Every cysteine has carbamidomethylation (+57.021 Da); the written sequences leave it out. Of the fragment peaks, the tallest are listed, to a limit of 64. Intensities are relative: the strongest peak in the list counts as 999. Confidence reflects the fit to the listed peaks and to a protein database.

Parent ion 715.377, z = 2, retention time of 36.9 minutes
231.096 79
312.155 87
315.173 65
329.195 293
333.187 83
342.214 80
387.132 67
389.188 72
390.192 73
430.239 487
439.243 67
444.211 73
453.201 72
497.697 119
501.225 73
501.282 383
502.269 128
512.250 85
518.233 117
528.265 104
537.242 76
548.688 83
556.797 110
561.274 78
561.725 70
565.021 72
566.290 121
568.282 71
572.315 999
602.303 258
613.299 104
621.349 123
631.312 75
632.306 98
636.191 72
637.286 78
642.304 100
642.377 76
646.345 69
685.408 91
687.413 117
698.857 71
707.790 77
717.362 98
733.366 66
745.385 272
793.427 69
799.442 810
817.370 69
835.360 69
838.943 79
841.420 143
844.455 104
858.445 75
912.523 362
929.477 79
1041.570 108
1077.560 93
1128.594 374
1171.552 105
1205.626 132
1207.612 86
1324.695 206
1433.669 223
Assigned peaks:
  329.195 y3
  389.188 b4
  430.239 y4
  444.211 int(SEIN)
  501.282 y5
  518.233 b5
  572.315 y6
  613.299 b6-H2O
  621.349 y12²⁺
  631.312 b6
  685.408 y7
  799.442 y8
  841.420 b8-NH3
  858.445 b8
  912.523 y9
  929.477 b9
  1041.570 y10
  1128.594 y11
Proposed sequence: GMISEINIAATPGR (very high)
Molecular formula: C60H104N18O20S | Calculated monoisotopic mass: 1428.7395 Da | Share of listed intensity explained: 51% | Measured neutral mass: 1428.739 Da

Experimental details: The sample material stems from Brucella abortus. Sample conditions: material: cell lysate; extract: Strep-tag affinity pull-down of MpcA (MagStrep XT beads). Cleavage enzyme: trypsin. The peptides were measured on timsTOF Pro.